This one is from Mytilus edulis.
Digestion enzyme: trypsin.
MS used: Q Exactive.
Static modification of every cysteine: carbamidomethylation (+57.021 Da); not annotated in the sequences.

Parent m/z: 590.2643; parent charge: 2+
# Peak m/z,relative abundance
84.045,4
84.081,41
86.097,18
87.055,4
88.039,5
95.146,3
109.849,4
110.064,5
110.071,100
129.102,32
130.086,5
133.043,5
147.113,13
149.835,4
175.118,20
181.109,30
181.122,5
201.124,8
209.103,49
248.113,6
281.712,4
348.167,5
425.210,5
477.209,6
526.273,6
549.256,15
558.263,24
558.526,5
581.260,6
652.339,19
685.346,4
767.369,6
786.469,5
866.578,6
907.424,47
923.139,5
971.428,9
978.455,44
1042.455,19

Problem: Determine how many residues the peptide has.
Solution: 10 residues.

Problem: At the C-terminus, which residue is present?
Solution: Arginine, R.

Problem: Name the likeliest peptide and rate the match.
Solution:
1) HAGM(ox)DVQSYR | 99%

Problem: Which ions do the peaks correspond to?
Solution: 110.071 = H immonium, 209.103 = b2, 907.424 = y8-CH4SO, 978.455 = y9-CH4SO, 181.109 = a2, 558.263 = prec-CH4SO^2+, 175.118 = y1, 1042.455 = y9, 652.339 = y5, 971.428 = y8, 477.209 = y8-H2O^2+, 581.260 = prec-H2O^2+, 767.369 = y6, 248.113 = b3-H2O, 88.039 = D immonium, 425.210 = y3, 84.045 = Q-NH3 immonium

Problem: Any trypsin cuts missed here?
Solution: No missed sites.